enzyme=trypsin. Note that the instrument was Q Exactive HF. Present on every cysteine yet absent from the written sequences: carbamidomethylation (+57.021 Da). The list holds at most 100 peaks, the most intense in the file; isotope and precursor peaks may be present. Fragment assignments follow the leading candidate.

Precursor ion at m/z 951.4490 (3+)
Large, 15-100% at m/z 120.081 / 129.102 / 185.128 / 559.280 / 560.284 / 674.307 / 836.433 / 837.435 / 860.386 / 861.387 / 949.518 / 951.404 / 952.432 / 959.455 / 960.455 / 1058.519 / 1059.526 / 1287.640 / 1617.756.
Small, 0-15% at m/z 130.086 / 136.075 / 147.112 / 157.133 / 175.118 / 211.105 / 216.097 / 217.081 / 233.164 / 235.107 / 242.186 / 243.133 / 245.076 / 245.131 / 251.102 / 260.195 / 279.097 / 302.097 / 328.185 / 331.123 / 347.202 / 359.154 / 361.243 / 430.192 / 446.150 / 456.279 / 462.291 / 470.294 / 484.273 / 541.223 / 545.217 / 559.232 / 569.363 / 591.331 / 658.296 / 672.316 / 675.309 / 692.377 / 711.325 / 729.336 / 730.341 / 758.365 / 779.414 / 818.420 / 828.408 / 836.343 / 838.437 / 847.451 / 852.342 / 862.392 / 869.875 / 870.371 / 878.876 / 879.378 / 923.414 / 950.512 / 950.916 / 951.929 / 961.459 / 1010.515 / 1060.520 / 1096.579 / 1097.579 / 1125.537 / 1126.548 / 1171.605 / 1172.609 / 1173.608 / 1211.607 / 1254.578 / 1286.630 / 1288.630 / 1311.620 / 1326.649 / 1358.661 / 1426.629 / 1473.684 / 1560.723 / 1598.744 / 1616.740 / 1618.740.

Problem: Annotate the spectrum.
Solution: 120.081 (imm. F) | 129.102 (y1-H2O+) | 130.086 (y1-NH3+) | 136.075 (imm. Y) | 147.112 (y1+) | 242.186 (b2+) | 260.195 (y2+) | 302.097 (internal DEG) | 328.185 (internal IDV) | 331.123 (internal DTN) | 361.243 (y3+) | 446.150 (internal DTND) | 456.279 (internal KIDV) | 462.291 (y4+) | 470.294 (b4+) | 541.223 (internal VYDY) | 569.363 (b5+) | 591.331 (y5+) | 692.377 (y6+) | 779.414 (y7+) | 818.420 (y8-H2O+) | 836.433 (y8+) | 837.435 (y8+ isotope) | 838.437 (y8+ 2nd isotope) | 847.451 (b7+) | 869.875 (b15-H2O++) | 870.371 (b15-NH3++) | 878.876 (b15++) | 879.378 (b15++ isotope) | 949.518 (y9+) | 1010.515 (b8+) | 1096.579 (y10+) | 1097.579 (y10+ isotope) | 1125.537 (b9+) | 1126.548 (b9+ isotope) | 1211.607 (y11+) | 1254.578 (b10+) | 1426.629 (b12+) | 1598.744 (y15+)

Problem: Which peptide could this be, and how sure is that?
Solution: LKIDVYDYDEGDTNDFIGSTETTLK
Confidence: almost certain
Further peaks fit a co-eluting peptide: IAVGSDADIVVWDPDATR [z=2] - 175.118 (y1+) | 185.128 (b2+) | 347.202 (y3+) | 559.280 (y5+) | 674.307 (y6+) | 729.336 (b8+) | 860.386 (y7+) | 959.455 (y8+) | 1058.519 (y9+) | 1171.605 (y10+) | 1286.630 (y11+) | 1616.740 (y15+)